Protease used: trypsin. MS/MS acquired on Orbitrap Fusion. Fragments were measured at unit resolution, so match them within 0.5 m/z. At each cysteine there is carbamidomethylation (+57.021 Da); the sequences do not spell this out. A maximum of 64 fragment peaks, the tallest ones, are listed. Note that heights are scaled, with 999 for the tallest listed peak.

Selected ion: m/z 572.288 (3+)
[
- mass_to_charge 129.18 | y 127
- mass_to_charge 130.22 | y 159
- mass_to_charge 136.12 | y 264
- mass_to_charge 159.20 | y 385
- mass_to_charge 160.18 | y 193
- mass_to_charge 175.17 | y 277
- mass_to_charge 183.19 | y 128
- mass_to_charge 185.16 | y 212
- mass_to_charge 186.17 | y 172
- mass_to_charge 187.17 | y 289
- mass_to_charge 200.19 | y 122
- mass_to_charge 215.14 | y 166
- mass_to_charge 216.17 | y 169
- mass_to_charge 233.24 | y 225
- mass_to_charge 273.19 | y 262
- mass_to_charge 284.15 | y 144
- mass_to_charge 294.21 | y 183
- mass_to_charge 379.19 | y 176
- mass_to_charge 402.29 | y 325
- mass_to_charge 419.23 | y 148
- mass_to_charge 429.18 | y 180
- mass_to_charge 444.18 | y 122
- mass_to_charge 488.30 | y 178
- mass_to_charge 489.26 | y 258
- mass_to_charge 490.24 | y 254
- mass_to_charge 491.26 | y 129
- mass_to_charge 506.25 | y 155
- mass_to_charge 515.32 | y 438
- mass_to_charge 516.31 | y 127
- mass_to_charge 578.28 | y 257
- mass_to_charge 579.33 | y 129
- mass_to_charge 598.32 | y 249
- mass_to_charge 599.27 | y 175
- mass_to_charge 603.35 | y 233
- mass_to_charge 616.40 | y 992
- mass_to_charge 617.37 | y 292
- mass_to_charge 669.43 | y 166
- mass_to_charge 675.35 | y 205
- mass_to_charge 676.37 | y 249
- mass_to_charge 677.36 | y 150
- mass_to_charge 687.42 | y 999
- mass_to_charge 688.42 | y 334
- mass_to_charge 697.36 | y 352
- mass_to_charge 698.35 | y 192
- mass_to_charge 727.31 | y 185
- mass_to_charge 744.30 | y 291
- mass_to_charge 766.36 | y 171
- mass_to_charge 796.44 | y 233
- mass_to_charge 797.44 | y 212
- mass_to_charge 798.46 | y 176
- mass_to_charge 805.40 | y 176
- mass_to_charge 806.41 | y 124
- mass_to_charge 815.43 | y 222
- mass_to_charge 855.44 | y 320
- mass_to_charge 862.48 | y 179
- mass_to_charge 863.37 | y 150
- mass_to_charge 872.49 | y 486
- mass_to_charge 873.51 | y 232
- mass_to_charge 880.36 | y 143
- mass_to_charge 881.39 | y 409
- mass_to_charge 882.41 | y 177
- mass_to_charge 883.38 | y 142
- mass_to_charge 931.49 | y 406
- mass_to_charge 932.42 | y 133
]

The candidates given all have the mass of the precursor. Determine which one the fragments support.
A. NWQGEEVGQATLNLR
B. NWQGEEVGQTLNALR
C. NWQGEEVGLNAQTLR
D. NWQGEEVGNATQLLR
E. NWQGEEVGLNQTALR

(A)
The b and y ion matches total 9 for A, 6 for B, 6 for C, 5 for D and 6 for E.

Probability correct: 0.99
What each peak is:
ion	m/z
y1	175.17
y3	402.29
y4	515.32
y5	616.40
y6	687.42
y7	815.43
y8	872.49
b3	429.18
b6	744.30
y6-H2O	669.43
b2-NH3	284.15
b6-NH3	727.31
a2	273.19
imm(W)	159.20
y4 isotope	516.31
y5 isotope	617.37
y6 isotope	688.42
y8 isotope	873.51